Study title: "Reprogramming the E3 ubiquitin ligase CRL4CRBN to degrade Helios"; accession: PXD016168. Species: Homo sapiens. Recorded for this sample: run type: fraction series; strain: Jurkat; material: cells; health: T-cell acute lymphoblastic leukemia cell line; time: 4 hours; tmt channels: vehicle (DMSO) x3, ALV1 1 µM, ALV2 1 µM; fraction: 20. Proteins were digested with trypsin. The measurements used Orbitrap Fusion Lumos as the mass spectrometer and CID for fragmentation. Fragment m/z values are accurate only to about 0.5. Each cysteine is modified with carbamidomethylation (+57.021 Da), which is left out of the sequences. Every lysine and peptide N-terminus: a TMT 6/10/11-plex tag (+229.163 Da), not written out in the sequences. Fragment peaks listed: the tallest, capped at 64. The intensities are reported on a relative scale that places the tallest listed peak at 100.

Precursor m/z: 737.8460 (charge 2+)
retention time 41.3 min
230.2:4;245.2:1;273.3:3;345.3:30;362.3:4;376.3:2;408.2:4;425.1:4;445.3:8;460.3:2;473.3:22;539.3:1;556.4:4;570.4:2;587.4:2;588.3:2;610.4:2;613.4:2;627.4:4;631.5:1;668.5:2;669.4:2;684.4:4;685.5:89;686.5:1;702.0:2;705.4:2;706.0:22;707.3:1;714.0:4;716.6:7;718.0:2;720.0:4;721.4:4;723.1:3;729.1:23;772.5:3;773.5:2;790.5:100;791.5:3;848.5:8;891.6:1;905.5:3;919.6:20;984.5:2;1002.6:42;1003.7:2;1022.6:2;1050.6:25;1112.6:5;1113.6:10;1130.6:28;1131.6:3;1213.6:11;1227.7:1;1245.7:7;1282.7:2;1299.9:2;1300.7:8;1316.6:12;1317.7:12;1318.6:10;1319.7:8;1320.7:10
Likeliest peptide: DQPDYAMYSR (near certain)
Modified residues: only the fixed ones
Molecular formula: C61[13C]4H96N15[15N]O21S
Calculated monoisotopic mass: 1473.6761 Da
Precursor error: +0.9 ppm
Bond coverage: 9 of 9
From protein: Dedicator of cytokinesis protein 2 (DOCK2, Q92608)
Location: 205-214
Species: Homo sapiens
Neutral mass: 1473.677 Da
Stretches of unproven order: none
Ions assigned:
m/z 556.4: y(4)
m/z 627.4: y(5)
m/z 790.5: y(6)
m/z 905.5: y(7)
m/z 1002.6: y(8)
m/z 1130.6: y(9)
m/z 345.3: b(1)
m/z 473.3: b(2)
m/z 685.5: b(4)
m/z 848.5: b(5)
m/z 919.6: b(6)
m/z 1050.6: b(7)
m/z 1213.6: b(8)
m/z 1300.7: b(9)
m/z 408.2: y(3)-NH3
m/z 772.5: y(6)-H2O
m/z 984.5: y(8)-H2O
m/z 1112.6: y(9)-H2O
m/z 1113.6: y(9)-NH3
m/z 1282.7: b(9)-H2O
m/z 445.3: a(2)
m/z 1022.6: a(7)
m/z 729.1: prec-H2O++
m/z 686.5: b(4) iso1
m/z 791.5: y(6) iso1
m/z 1003.7: y(8) iso1
m/z 1131.6: y(9) iso1